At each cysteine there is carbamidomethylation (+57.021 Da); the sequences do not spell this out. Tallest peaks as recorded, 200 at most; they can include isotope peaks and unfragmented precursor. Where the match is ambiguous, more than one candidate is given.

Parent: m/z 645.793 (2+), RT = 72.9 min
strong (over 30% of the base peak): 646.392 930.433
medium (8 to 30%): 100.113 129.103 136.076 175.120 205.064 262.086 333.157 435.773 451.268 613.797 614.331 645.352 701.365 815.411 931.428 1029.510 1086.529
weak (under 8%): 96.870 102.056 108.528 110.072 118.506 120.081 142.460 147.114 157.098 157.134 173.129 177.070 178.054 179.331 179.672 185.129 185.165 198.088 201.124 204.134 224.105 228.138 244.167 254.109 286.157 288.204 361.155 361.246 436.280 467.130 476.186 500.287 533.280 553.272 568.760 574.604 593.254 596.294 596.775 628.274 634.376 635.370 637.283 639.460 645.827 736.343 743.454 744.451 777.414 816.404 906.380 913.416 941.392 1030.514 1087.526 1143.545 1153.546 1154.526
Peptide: M[Oxidation]GGVDNSYYLR [confident]
Modifications: oxidation on M1
Elemental formula: C55H83N15O19S
Monoisotopic mass: 1289.5710 Da
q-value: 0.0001
Precursor neutral mass: 1289.571 Da
Peak annotations: 129.103 internal-GV-CO, 136.076 immonium Y, 157.098 internal-GV, 175.120 y1, 177.070 a2, 198.088 b3-CH4SO, 205.064 b2, 262.086 b3, 288.204 y2, 333.157 a4, 361.155 b4, 451.268 y3, 476.186 b5, 613.797 p-CH4SO^2+, 614.331 y4, 637.283 p-NH3^2+, 701.365 y5, 815.411 y6, 913.416 y7-NH3, 930.433 y7, 1029.510 y8, 1030.514 y8 isotope, 1086.529 y9, 1087.526 y9 isotope, 1143.545 y10

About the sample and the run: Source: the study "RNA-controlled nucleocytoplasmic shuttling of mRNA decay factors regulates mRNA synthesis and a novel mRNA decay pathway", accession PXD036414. The sample comes from Saccharomyces cerevisiae. FLAG-tagged Xrn1 interactome affinity purified from yeast, separated by SDS-PAGE, in-gel trypsin digestion, LC-MS/MS on Q Exactive. Sample details: treatment: anti-FLAG pull-down (bait Xrn1-FLAG); extract: SDS-PAGE in-gel tryptic digest. The peptides result from digestion with trypsin. Acquisition details: instrument Q Exactive, fragmentation HCD.